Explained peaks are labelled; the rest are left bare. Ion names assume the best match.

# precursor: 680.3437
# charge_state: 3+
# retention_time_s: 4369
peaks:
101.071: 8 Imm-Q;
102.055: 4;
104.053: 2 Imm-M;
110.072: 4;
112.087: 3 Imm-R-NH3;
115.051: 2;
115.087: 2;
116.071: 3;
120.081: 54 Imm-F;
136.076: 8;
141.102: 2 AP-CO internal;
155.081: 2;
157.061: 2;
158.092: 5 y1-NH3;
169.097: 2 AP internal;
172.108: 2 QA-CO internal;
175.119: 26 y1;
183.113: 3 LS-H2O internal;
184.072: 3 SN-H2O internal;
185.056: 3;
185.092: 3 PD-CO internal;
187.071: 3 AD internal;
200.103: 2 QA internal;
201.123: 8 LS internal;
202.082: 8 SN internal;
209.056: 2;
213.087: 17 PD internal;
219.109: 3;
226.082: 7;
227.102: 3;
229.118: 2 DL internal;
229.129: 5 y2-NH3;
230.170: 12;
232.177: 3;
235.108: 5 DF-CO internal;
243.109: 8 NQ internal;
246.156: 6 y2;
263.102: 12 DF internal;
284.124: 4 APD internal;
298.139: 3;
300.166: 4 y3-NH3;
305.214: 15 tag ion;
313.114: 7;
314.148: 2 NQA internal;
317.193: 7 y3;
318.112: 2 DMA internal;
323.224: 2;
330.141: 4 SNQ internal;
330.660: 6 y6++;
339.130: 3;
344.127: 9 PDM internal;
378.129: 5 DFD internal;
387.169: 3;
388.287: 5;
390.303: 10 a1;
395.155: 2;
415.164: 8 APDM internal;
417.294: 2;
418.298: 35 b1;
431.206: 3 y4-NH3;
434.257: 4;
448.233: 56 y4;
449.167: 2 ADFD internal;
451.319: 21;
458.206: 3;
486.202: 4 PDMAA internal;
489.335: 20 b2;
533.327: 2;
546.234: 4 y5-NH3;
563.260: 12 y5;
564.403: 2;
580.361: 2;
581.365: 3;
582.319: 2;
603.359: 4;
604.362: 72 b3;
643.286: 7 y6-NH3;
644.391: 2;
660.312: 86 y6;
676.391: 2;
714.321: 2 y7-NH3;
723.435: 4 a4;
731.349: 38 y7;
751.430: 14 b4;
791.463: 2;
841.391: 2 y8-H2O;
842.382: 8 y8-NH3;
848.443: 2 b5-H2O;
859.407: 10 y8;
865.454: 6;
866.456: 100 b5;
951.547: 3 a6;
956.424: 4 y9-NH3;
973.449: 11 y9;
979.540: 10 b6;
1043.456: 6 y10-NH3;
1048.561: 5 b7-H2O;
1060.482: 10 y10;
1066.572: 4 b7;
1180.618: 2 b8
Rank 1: [TMTpro]-IADFDLSNQAPDMAAR
Probability correct: 99%
Molecular formula: C81[13C]7H140N22[15N]2O29S | Intensity explained: 85% | Measured neutral mass: 2038.009 Da | Stretches of unproven order: none

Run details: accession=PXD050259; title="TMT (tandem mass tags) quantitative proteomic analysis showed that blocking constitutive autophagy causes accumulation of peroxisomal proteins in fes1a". Species of origin: Arabidopsis thaliana. Experimental condition: material: seedlings; medium: MS solid medium. enzyme=trypsin. Instrument: Q Exactive HF; fragmentation: HCD.